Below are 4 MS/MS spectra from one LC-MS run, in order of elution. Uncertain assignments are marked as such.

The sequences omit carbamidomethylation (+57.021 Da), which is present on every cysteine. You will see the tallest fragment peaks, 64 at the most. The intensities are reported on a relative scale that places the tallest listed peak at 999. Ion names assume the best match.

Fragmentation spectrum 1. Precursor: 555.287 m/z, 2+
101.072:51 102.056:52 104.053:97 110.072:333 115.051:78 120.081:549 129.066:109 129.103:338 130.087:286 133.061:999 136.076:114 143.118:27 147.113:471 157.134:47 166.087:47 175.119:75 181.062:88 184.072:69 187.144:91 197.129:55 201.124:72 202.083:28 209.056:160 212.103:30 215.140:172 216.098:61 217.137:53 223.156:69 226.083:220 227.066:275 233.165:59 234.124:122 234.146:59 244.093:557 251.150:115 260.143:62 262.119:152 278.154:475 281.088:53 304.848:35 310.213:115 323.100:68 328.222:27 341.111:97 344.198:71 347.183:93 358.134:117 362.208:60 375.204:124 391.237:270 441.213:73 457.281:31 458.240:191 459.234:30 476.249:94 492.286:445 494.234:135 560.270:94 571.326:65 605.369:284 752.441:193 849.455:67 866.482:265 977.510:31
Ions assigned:
y1	147.11
y2	278.15
y3	391.24
y4	492.29
y5	605.37
y6	752.44
y7	866.48
b2	244.09
b3	358.13
y1-H2O	129.10
y1-NH3	130.09
y2-H2O	260.14
y7-NH3	849.46
y8-NH3	977.51
b2-H2O	226.08
b2-NH3	227.07
b3-NH3	341.11
a2	216.10
int. LT-CO	187.14
int. LT-H2O	197.13
int. LT	215.14
int. NF-CO	234.12
int. NF	262.12
int. LTL-H2O	310.21
int. LTL	328.22
int. FLT-H2O	344.20
int. FLT	362.21
int. NFL	375.20
int. NFLT	476.25
imm. Q	101.07
imm. M	104.05
imm. F	120.08
Top candidate: DQNFLTLMK [high]

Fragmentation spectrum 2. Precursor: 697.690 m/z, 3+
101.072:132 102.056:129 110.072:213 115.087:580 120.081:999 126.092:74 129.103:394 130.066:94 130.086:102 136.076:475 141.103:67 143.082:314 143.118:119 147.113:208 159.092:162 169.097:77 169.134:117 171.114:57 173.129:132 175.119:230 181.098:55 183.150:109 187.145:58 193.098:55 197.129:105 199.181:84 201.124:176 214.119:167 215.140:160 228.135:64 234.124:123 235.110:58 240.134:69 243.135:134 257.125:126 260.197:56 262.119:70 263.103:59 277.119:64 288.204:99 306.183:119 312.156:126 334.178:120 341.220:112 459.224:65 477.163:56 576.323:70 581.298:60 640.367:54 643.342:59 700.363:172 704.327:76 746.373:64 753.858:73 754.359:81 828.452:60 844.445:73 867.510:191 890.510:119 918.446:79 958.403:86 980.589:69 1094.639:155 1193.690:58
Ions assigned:
y1	147.11
y2	260.20
y8	867.51
y9	980.59
y10	1094.64
y11	1193.69
y15++	844.45
b1	143.08
b2	257.13
y1-H2O	129.10
y1-NH3	130.09
a1	115.09
int. LG-CO	143.12
int. LG	171.11
int. TV-CO	173.13
int. TV	201.12
int. VN	214.12
int. NL	228.14
int. NF-CO	234.12
int. FD-CO	235.11
int. NF	262.12
int. FD	263.10
int. LGGL	341.22
imm. H	110.07
imm. F	120.08
imm. Y	136.08
Top candidate: (carb)-VNFDDYTVNLGGLKDHIK [high]

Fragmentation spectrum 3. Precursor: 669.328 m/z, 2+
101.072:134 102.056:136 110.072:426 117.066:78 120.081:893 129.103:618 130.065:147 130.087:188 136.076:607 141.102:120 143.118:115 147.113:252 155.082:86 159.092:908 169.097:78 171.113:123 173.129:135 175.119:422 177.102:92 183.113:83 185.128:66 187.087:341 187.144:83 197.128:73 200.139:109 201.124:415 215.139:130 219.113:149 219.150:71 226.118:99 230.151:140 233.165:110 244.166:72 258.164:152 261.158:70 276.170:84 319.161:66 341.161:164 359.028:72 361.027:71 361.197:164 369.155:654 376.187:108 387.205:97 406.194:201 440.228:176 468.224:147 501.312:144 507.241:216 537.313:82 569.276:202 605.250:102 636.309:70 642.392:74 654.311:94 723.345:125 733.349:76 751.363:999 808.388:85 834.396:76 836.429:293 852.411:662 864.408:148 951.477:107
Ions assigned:
y1	147.11
y3	319.16
y4	406.19
y5	507.24
y6	654.31
y7	751.36
y7++	376.19
y8	852.41
y9	951.48
y1-H2O	129.10
y1-NH3	130.09
y7-H2O	733.35
y8-H2O	834.40
b3-H2O	369.16
b4-H2O	468.22
a1	102.06
int. VT-CO	173.13
int. VT-H2O	183.11
int. VT	201.12
int. WVT	387.21
imm. F	120.08
imm. W	159.09
Top candidate: Q(deam)AWVTPFTSGDK [medium]; else QAWVTPFTSGDK as its M+1 isotope [very low]

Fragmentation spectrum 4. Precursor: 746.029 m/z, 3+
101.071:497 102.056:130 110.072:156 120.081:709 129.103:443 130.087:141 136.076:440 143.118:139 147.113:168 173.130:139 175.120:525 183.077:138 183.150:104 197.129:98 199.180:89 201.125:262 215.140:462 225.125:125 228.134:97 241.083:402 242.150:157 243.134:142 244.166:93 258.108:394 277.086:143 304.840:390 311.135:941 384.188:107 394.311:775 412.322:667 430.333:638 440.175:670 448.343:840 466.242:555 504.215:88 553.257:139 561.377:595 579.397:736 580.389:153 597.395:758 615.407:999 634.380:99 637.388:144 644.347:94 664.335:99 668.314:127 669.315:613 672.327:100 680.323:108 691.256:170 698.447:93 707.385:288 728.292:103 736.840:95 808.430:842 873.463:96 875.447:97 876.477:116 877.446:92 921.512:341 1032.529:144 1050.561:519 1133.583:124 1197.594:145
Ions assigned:
y1	175.12
y3	466.24
y5	707.39
y6	808.43
y7	921.51
y8	1050.56
b2-NH3	183.08
b3-NH3	311.14
b4-NH3	440.18
b5-NH3	553.26
a1	101.07
imm. E	102.06
imm. Y	136.08
Top candidate: QAQELEENLMELTQIYQR [fairly high]

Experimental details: The sample was prepared from Homo sapiens. Protein digestion was performed with trypsin. How were the ions fragmented? By HCD.